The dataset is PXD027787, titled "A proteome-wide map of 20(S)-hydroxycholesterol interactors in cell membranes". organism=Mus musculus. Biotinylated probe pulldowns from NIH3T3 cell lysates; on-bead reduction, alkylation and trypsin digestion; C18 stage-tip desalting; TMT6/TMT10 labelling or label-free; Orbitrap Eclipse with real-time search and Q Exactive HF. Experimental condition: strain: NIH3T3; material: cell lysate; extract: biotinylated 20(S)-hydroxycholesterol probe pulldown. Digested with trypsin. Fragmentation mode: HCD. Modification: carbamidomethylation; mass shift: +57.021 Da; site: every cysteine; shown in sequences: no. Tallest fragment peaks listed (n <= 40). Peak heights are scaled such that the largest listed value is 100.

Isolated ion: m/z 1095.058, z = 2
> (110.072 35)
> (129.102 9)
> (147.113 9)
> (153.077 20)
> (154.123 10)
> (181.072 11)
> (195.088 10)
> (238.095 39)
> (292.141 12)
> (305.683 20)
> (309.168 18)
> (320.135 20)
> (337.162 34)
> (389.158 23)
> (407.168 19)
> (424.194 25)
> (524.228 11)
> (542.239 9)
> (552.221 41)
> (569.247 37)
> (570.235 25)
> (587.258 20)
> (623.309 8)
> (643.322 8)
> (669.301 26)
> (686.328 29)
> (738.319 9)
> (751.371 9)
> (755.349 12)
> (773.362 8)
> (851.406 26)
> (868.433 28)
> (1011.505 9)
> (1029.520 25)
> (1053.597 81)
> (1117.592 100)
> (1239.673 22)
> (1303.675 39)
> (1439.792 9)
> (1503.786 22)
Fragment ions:
  147.113 y1 +K
  623.309 y5
  751.371 y6 +Q
  1117.592 y10
  1303.675 y11 +W
  1503.786 y13 +SL
  181.072 b1 +[Carbamyl]-H
  238.095 b2 +G
  337.162 b3 +V
  424.194 b4 +S
  587.258 b5 +Y
  686.328 b6 +V
  773.362 b7 +S
  129.102 y1-H2O
  1053.597 y10-CH4SO
  1239.673 y11-CH4SO
  1439.792 y13-CH4SO
  569.247 b5-H2O
  755.349 b7-H2O
  868.433 b8-H2O
  153.077 a1
  309.168 a3
  110.072 imm(H)
Plausible peptides:
1. [Carbamyl]-HGVSYVSLWPGLVQTEM[Oxidation]VK - strong, 90%
Chemical formula: C99H153N25O29S
Calculated monoisotopic mass: 2188.0987 Da
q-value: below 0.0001
Protein match: Dehydrogenase/reductase SDR family member 1 (Dhrs1, Q99L04)
Position in protein: 184-202
Protein's organism: Mus musculus